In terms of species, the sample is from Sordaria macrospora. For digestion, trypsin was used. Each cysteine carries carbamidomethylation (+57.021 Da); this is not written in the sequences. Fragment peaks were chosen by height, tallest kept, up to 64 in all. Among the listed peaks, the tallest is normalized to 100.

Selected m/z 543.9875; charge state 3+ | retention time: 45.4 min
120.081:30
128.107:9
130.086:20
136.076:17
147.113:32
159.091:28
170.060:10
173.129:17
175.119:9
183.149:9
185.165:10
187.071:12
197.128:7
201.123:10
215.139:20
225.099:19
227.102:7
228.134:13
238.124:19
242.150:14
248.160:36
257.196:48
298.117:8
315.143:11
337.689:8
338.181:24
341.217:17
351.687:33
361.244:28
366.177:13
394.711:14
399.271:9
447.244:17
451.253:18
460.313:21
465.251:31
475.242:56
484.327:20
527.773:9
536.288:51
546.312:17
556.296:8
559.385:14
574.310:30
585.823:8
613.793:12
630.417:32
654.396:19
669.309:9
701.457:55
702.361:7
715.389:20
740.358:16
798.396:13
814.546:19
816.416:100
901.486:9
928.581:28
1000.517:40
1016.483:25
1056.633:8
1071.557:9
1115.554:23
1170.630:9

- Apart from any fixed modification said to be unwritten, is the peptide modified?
  No, none.

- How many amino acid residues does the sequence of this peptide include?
  15 amino acid residues.

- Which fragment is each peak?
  {"y1 +K": 147.113, "y2 +T": 248.160, "y3 +L": 361.244, "y4 +V": 460.313, "y5 +V": 559.385, "y6 +A": 630.417, "y7 +A": 701.457, "y8 +L": 814.546, "y9 +N": 928.581, "y10 +Q": 1056.633, "b2 +HS": 225.099, "b3 +I": 338.181, "b4 +H": 475.242, "b4^2": 238.124, "b5 +V": 574.310, "b6 +Q": 702.361, "b6^2": 351.687, "b7 +N": 816.416, "b8^2 +L": 465.251, "b10 +AA": 1071.557, "b10^2": 536.288, "b11 +V": 1170.630, "b11^2": 585.823, "y1-NH3": 130.086, "b5-H2O": 556.296, "b7-H2O": 798.396, "b10-NH3^2": 527.773, "a4": 447.244, "a5": 546.312, "internal SI-CO": 173.129, "internal LT-H2O": 197.128, "internal SI": 201.123, "internal LT": 215.139, "internal VQ": 228.134, "internal AAV": 242.150, "internal AAVV": 341.217}

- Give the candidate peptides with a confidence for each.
  1. HSIHVQNLAAVVLTK	high, 99%

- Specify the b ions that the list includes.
  b2, b3, b4, b5, b6, b7, b8, b10 and b11.

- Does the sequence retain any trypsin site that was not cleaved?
  No site was missed.

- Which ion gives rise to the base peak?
  It is b7 at m/z 816.416: the first 7 residues (HSIHVQN), charge 1+.